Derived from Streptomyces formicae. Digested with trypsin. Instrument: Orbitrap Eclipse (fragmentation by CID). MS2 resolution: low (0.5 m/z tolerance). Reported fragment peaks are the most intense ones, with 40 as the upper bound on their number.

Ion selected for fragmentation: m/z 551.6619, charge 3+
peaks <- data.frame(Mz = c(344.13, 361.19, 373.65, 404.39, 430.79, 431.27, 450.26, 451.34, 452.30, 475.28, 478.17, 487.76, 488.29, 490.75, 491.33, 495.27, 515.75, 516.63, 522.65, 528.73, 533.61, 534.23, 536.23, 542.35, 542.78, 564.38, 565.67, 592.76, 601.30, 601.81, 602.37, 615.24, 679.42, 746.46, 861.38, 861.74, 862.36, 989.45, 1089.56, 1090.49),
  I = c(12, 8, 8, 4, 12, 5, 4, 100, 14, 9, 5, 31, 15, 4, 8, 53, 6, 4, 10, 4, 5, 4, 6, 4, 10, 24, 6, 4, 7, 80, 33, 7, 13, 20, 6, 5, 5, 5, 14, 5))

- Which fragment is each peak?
  451.34	y1
564.38	y2
679.42	y3
475.28	b2
746.46	b5
373.65	b5(2+)
861.38	b6
431.27	b6(2+)
487.76	b7(2+)
1089.56	b8
601.81	b9(2+)
536.23	b8-H2O(2+)
495.27	y6-H2O(2+) or y6-NH3(2+)
452.30	y1 M+1
1090.49	b8 M+1

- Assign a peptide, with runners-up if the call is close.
  [TMTpro]-AVDGVDLDIK[TMTpro] (prob. 0.99)